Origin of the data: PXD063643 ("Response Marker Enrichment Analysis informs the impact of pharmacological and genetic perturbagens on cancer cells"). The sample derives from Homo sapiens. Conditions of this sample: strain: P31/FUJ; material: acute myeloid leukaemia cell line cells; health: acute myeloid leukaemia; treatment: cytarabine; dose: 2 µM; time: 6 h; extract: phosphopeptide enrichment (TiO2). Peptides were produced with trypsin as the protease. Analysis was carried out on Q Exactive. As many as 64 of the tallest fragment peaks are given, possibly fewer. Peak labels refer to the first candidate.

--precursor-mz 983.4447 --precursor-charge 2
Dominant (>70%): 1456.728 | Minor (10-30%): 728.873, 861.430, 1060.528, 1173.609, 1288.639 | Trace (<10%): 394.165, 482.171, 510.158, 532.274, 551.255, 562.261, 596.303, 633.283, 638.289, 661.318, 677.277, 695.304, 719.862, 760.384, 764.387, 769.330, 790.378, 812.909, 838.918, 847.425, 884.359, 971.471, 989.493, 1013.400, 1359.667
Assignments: y_6+ at 661.32; y_7+ at 760.38; y_8+ at 847.43; y_12+ at 1288.64; y_13+ at 1359.67; y_14+ at 1456.73; y_14++ at 728.87; b_4+ at 510.16; y_14-H2O++ at 719.86
Shortlist:
  S(+79.97)EVNPARMGPSVGSQQEL - fair